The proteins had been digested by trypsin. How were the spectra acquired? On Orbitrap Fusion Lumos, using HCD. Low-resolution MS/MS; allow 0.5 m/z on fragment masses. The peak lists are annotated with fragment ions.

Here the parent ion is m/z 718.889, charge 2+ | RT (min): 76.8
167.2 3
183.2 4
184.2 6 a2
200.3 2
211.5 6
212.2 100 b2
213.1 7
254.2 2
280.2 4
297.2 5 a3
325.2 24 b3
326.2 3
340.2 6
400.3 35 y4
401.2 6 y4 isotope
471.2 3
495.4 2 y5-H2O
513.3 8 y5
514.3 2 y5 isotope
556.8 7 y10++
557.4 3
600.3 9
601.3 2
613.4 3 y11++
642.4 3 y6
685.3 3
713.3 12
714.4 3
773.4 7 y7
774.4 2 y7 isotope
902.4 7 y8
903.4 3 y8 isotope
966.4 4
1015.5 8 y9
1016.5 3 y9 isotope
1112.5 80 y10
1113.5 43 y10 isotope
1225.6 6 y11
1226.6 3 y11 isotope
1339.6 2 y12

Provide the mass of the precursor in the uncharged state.
1435.763 Da, calculated as (m/z − 1.00728) × 2.

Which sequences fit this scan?
PNIPLEMELPGVK [90%]

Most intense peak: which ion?
m/z 212.2 is assigned as b2, that is, the first 2 residues (PN), charge 1+.